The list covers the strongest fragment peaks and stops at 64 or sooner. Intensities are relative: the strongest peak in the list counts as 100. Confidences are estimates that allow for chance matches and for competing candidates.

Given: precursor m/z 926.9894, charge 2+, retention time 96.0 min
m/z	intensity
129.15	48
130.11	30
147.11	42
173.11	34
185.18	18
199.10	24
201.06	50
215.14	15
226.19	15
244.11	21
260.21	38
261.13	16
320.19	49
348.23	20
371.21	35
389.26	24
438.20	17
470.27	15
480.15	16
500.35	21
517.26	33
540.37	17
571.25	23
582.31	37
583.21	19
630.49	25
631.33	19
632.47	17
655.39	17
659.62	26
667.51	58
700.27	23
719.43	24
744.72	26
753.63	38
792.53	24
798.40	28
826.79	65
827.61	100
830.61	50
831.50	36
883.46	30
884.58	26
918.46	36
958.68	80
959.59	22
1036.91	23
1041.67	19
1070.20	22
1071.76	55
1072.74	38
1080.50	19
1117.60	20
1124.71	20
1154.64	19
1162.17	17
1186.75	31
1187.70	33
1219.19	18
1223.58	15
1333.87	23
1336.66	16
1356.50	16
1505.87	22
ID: AEFGDFDIKTVLQEIK - 99%
Elemental formula: C85H133N19O27
Precursor error: +1.3 ppm
Share of listed intensity explained: 48%
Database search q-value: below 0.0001
Observed mass: 1851.964 Da
Stretches of unproven order: A1-E2, G4-D5
Interpreted peaks:
958.68 → y8
667.51 → y11++ or b6
1071.76 → y9
830.61 → y7
201.06 → b2
320.19 → a3
129.15 → y1-H2O
147.11 → y1
260.21 → y2
1072.74 → y9 isotope
753.63 → y13++
918.46 → precursor-H2O++
173.11 → a2
517.26 → y4
1186.75 → y10
630.49 → y5
389.26 → y3
1333.87 → y11
959.59 → y8 isotope
1505.87 → y13
500.35 → y4-NH3
1124.71 → b10
348.23 → b3
480.15 → y8++
1336.66 → b12
1223.58 → b11

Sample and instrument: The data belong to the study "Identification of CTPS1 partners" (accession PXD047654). Derived from Homo sapiens. The sample: strain: HEK293T; material: cells; extract: GFP-Trap immunoprecipitate, on-bead tryptic digest. Protease used: trypsin. The instrument was Orbitrap Fusion, and the fragmentation method was HCD. Low-resolution MS/MS; allow 0.5 m/z on fragment masses.